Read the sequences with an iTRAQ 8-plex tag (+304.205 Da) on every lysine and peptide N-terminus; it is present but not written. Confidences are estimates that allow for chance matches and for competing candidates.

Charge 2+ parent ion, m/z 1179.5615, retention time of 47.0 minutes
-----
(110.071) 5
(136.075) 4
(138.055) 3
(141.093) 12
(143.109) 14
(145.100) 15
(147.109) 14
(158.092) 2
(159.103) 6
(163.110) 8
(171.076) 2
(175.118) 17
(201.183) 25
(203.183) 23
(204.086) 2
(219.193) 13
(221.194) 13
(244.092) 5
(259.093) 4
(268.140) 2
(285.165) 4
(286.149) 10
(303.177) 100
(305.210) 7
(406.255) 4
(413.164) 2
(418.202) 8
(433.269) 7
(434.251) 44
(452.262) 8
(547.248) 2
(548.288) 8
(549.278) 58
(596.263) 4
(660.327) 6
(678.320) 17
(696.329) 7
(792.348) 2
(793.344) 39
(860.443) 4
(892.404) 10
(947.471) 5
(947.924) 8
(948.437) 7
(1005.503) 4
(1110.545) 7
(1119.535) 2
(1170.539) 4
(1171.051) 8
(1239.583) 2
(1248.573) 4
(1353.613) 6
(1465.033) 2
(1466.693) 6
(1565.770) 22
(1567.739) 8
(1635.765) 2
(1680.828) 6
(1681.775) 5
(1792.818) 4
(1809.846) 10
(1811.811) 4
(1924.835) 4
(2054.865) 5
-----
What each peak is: 303.177: y2; 549.278: b2; 434.251: b1; 793.344: b4; 1565.770: y13; 175.118: y1; 678.320: b3; 286.149: y2-NH3; 892.404: b5; 1809.846: y15; 418.202: y3; 1171.051: precursor-NH3++; 1110.545: y9; 305.210: cleaved tag; 1680.828: y14; 1466.693: y12; 660.327: y5; 1353.613: y11; 1681.775: b12-NH3; 244.092: internal NE; 947.471: y8; 136.075: Y immonium; 1005.503: b6; 285.165: y2-H2O; 1924.835: y16; 860.443: y7; 406.255: a1; 1248.573: b8; 1170.539: precursor-H2O++; 1792.818: y15-NH3; 158.092: y1-NH3; 547.248: y4; 1119.535: b7; 1239.583: y10
Interpretation: EN(deam)EN(deam)VINEYSSILEDQR
Confidence: confident
Close rivals: -
Modifications: deamidation on N2 and deamidation on N4; Chemical formula: C92[13C]7H156N25[15N]O40; Calculated monoisotopic mass: 2357.1177 Da; Mass error: -3.9 ppm; Measured neutral mass: 2357.108 Da; Order taken from the database: S11-I12

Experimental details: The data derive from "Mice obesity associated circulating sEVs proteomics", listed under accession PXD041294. Recorded for this sample: organism: Mus musculus; strain: C57BL/6; material: circulating small extracellular vesicles from blood; extract: ultracentrifugation-purified small extracellular vesicles, tryptic peptides; diet: control diet and high fat diet samples mixed (iTRAQ). Proteolytic enzyme: trypsin. MS used: Q Exactive.